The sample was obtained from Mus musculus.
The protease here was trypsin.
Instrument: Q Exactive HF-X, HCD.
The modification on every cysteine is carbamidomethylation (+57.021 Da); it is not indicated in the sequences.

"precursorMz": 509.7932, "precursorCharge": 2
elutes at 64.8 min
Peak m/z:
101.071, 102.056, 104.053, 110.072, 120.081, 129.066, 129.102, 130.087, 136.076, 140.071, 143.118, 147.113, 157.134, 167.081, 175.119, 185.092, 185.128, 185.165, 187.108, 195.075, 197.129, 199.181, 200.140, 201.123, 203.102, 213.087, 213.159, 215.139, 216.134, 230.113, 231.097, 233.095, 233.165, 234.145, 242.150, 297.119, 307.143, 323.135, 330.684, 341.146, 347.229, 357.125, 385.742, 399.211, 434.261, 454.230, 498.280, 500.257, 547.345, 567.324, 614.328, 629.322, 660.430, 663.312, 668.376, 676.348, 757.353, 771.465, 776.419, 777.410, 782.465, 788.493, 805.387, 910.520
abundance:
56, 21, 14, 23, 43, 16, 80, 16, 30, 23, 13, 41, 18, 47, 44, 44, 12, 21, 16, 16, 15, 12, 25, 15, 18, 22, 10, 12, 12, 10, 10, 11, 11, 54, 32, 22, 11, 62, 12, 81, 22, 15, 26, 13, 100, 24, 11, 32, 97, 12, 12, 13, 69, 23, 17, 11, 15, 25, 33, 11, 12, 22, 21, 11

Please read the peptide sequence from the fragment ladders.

The precursor's neutral mass is 1017.572 Da, given m/z 509.7932 and charge 2+.

For the y series, read from the C-terminus and start from water plus a proton (19.018):
y1 147.113: +128.095 = K
y2 234.145: +87.032 = S
y3 347.229: +113.084 = L/I
y4 434.261: +87.032 = S
y5 547.345: +113.084 = L/I
y6 660.430: +113.085 = L/I
y7 788.493: +128.063 = Q
Intact peptide (MH+) less the final y ion: 230.09 = perhaps E + T (order unknown)

Reading, N- to C-terminus: <230.09>QLLSLSK (unresolved stretches are given as masses). Read L as L or I.

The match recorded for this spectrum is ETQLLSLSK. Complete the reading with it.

ET weighs 230.090, for the gap of 230.09.
Calculated mass 1017.571 Da; observed 1017.572 Da.

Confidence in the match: 0.99
Fragment ions:
101.071	Q immonium
102.056	a1
129.102	y1-H2O
130.087	y1-NH3
147.113	y1
203.102	a2
213.087	b2-H2O
216.134	y2-H2O
231.097	b2
234.145	y2
341.146	b3-H2O
347.229	y3
385.742	y7-H2O(2+)
434.261	y4
454.230	b4-H2O
547.345	y5
660.430	y6
771.465	y7-NH3
788.493	y7